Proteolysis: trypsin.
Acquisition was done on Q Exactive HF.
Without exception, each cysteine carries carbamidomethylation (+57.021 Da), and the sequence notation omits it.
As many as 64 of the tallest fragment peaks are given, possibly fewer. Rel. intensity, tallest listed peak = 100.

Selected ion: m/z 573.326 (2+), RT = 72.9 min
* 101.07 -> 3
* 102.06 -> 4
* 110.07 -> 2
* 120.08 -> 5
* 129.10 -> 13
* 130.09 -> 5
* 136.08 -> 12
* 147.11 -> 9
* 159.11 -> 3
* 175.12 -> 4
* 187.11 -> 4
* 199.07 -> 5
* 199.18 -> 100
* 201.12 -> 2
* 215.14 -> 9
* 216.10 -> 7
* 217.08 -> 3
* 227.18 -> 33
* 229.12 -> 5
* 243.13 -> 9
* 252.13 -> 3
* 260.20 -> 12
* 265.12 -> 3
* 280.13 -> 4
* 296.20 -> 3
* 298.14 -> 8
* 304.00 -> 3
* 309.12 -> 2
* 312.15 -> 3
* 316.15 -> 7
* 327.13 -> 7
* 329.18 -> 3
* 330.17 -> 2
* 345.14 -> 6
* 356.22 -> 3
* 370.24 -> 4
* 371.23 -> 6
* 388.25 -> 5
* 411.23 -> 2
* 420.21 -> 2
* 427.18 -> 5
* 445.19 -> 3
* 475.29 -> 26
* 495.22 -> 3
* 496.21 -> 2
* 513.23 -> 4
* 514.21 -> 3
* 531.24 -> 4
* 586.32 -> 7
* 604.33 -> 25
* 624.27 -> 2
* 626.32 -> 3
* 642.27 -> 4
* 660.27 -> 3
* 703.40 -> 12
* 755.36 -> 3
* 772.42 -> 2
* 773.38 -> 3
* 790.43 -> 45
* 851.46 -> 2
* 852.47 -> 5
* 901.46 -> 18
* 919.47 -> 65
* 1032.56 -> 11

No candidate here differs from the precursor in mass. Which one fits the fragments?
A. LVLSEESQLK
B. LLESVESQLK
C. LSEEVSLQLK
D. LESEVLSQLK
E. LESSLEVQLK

B (LLESVESQLK). Match counts for b and y ions: 6 for A, 11 for B, 6 for C, 7 for D and 6 for E.

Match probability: 0.99
What each peak is: imm Q 101.07; imm E 102.06; y1-H2O 129.10; y1-NH3 130.09; y1 147.11; int. SV-CO 159.11; int. SV 187.11; int. ES-H2O 199.07; a2 199.18; int. VE-CO 201.12; int. LE-CO 215.14; int. SQ 216.10; int. ES 217.08; b2 227.18; int. VE 229.12; int. LE 243.13; y2 260.20; int. ESV-H2O 298.14; int. ESV 316.15; int. ESQ-H2O 327.13; int. SQL 329.18; int. ESQ 345.14; b3 356.22; y3-H2O 370.24; y3-NH3 371.23; y3 388.25; int. ESVE 445.19; y4 475.29; y5-H2O 586.32; y5 604.33; y6 703.40; y7-H2O 772.42; y7 790.43; y8-H2O 901.46; y8 919.47; y9 1032.56